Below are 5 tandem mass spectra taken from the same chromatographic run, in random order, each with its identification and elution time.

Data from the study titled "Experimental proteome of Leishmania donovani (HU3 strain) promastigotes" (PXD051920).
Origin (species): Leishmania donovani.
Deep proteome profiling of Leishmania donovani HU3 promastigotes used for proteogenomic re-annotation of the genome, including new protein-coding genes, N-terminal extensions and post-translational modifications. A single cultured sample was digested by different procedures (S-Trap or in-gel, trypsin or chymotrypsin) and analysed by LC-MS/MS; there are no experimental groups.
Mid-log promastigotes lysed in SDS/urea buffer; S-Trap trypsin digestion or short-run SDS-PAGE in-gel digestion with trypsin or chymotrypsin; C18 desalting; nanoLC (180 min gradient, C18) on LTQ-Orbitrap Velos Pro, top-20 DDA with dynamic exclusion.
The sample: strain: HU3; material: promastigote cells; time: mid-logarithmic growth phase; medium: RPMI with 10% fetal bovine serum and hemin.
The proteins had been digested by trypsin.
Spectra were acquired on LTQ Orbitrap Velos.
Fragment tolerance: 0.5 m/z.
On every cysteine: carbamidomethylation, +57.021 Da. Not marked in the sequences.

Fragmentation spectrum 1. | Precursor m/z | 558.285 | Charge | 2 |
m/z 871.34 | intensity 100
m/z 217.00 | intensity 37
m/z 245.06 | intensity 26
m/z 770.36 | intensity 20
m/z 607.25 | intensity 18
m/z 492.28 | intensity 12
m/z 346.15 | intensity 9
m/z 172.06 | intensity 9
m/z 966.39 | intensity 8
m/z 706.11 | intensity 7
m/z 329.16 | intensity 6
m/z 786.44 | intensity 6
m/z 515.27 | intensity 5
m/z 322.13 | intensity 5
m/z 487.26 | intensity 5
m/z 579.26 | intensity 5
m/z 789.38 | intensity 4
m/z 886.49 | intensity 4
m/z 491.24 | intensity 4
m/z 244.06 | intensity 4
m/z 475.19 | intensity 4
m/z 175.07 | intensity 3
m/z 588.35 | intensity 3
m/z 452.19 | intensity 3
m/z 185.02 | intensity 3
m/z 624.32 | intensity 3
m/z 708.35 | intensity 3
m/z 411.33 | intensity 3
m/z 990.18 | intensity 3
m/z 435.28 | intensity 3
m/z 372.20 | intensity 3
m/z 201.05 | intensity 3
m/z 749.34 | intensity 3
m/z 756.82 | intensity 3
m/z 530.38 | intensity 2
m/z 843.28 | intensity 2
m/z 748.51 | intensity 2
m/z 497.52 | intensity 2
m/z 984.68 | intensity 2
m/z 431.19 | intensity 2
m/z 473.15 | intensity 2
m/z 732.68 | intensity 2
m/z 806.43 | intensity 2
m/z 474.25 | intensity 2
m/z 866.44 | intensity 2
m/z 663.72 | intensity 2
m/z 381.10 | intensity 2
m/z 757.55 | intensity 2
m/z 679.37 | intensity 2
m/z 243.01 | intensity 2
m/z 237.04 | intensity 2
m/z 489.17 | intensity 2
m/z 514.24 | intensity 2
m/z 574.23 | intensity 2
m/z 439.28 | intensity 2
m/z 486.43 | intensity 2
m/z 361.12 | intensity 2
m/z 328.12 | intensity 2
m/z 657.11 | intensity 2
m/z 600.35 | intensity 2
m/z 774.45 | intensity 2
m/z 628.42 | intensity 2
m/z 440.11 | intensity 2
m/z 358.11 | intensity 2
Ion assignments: 175.07 is y1, 217.00 is a2, 245.06 is b2, 322.13 is y2, 328.12 is b3-H2O, 346.15 is b3, 435.28 is y3, 475.19 is y4-NH3, 491.24 is b4-H2O, 492.28 is y4, 607.25 is y5, 624.32 is b5, 770.36 is y6, 871.34 is y7, 966.39 is y8-H2O
Best candidate: MITYDGIFR
Confidence in the match: almost certain, 99%
RT (min): 135.9

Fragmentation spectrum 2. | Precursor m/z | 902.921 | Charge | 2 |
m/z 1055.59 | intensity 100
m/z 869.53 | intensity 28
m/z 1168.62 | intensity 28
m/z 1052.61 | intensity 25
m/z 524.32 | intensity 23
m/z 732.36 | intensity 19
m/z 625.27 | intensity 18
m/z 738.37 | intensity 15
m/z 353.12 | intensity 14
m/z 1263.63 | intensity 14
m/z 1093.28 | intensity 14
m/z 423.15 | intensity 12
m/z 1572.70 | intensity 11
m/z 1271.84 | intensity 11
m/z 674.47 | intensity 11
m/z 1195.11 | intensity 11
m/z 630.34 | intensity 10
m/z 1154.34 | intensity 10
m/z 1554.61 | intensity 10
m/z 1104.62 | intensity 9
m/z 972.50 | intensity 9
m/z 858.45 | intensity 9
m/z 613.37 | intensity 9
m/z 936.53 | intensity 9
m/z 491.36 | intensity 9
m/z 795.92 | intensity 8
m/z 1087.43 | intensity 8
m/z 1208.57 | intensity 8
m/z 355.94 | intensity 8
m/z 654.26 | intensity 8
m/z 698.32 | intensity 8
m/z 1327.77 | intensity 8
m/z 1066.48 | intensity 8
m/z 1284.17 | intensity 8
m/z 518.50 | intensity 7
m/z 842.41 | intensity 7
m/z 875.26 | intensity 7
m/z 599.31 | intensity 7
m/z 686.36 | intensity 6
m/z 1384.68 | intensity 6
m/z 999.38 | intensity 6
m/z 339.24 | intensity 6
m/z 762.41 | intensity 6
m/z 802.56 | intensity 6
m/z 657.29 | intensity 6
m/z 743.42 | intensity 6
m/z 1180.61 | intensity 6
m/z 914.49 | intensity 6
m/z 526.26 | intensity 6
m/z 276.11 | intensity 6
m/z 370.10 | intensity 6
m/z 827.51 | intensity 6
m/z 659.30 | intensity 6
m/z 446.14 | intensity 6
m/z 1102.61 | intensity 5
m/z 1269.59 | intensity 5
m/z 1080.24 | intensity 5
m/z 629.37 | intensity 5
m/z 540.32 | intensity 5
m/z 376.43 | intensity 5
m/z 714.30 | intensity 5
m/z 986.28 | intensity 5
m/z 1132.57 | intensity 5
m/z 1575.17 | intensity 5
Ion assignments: 276.11 is y2, 423.15 is y3, 524.32 is y4, 625.27 is y5, 732.36 is b7-H2O, 738.37 is y6, 869.53 is y7, 936.53 is b9, 1055.59 is y9, 1168.62 is y10, 1180.61 is b11, 1263.63 is b12-H2O, 1269.59 is y11, 1572.70 is y14
Best candidate: TMMDGTLGEMLTTFEK
Confidence in the match: almost certain, 99%
RT (min): 175.8

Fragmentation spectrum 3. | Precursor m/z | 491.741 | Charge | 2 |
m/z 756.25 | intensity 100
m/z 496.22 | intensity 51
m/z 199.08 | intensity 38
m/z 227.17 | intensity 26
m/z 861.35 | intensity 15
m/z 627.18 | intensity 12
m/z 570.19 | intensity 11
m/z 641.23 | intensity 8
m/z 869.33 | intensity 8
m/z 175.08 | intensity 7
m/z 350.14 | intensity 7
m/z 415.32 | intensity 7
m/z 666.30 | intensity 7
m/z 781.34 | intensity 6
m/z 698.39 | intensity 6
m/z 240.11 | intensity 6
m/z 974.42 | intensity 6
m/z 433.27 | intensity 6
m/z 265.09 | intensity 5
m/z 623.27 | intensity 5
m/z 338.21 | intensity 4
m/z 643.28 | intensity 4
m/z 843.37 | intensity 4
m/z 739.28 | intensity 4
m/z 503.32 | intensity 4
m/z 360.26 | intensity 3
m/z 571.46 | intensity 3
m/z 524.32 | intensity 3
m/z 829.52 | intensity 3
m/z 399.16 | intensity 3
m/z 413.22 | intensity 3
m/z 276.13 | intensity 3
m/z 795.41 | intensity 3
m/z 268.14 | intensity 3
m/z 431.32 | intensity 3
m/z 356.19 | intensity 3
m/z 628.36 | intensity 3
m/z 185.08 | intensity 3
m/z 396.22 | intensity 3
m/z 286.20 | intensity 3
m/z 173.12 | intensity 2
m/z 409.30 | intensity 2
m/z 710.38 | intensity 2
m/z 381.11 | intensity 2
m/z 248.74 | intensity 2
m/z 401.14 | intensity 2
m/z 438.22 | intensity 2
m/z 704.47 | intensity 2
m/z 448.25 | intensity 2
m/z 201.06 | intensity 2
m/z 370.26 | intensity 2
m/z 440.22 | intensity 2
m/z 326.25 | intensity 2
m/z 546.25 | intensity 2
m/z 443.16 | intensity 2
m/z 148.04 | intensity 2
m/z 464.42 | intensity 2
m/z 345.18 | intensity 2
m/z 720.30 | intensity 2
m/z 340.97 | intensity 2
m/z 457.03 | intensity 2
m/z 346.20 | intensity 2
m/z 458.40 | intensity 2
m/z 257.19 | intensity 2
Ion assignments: 175.08 is y1, 199.08 is a2, 227.17 is b2, 356.19 is b3, 627.18 is y4, 628.36 is y4 iso1, 739.28 is y5-NH3, 756.25 is y5, 869.33 is y6
Best candidate: IIEECYR
Confidence in the match: almost certain, 98%
RT (min): 49.4

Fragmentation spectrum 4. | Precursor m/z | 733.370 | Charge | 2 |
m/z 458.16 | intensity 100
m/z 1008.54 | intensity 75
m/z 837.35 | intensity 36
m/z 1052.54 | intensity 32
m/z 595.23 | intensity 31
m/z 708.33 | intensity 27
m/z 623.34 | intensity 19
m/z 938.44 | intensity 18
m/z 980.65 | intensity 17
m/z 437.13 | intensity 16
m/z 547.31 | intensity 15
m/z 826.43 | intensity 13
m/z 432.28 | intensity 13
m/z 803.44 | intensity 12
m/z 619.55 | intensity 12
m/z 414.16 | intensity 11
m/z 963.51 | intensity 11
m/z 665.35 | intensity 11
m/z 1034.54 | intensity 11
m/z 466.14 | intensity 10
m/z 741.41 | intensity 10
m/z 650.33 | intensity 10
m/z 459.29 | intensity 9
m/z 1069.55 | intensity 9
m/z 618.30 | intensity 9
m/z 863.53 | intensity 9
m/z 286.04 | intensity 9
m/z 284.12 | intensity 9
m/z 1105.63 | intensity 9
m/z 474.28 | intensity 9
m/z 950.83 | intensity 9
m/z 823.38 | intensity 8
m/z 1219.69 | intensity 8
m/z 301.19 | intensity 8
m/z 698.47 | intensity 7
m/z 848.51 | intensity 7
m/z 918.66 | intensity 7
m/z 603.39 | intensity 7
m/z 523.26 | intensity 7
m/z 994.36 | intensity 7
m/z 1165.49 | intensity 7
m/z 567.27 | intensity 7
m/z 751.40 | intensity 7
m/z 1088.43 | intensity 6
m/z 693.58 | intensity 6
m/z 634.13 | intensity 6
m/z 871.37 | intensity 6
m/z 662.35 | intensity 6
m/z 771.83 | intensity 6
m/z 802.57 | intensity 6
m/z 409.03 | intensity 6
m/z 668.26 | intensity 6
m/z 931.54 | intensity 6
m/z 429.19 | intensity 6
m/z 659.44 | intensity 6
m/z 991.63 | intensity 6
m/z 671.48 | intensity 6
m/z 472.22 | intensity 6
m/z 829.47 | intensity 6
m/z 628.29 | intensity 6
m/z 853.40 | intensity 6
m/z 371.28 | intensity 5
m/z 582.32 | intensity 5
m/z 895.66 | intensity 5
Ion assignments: 284.12 is b2-NH3, 301.19 is b2, 414.16 is b3, 458.16 is y4, 459.29 is y4 iso1, 595.23 is y5, 708.33 is y6, 837.35 is y7, 853.40 is b7-H2O, 871.37 is b7, 938.44 is y8, 1008.54 is b8, 1034.54 is y9-H2O, 1052.54 is y9, 1088.43 is b9-NH3, 1105.63 is b9, 1165.49 is y10
Best candidate: WNLNTELHPADR
Confidence in the match: almost certain, 99%
RT (min): 103.3

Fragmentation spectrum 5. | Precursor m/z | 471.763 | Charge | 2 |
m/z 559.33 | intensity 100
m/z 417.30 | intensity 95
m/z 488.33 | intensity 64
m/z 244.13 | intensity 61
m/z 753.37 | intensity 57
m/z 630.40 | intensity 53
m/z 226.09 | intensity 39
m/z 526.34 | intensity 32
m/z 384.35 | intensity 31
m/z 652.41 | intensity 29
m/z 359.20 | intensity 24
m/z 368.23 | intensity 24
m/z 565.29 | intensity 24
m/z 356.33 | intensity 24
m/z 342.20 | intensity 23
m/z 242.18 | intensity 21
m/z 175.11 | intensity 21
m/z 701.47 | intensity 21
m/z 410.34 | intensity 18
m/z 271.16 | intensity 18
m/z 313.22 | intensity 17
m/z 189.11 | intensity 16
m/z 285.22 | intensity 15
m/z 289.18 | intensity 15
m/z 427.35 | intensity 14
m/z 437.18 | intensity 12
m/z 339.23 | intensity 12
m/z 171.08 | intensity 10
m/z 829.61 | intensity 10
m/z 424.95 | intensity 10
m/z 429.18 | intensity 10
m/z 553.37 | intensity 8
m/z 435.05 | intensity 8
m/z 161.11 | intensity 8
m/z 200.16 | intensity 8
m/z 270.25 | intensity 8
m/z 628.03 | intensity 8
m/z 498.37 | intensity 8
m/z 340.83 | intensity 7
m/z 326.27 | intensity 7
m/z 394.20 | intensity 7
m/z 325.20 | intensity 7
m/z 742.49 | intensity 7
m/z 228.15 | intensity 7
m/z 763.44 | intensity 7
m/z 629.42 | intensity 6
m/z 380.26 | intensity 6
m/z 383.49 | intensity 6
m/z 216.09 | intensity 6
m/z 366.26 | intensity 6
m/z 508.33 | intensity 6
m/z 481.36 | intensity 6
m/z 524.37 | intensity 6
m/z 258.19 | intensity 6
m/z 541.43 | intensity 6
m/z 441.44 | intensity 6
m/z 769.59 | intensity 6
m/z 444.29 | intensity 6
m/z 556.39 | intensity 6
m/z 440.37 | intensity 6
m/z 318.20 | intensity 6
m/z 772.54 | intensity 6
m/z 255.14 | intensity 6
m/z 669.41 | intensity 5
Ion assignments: 171.08 is b2, 175.11 is y1, 228.15 is y2-H2O, 242.18 is b3, 285.22 is a4, 313.22 is b4, 342.20 is y3-H2O, 366.26 is b5-H2O, 384.35 is b5, 417.30 is y4, 427.35 is a6, 488.33 is y5, 498.37 is a7, 508.33 is b7-H2O, 526.34 is b7, 559.33 is y6, 565.29 is b8-H2O, 630.40 is y7, 669.41 is a9, 701.47 is y8, 772.54 is y9, 829.61 is y10
Best candidate: LGAAAAAGNAR
Confidence in the match: almost certain, 99%
RT (min): 25.5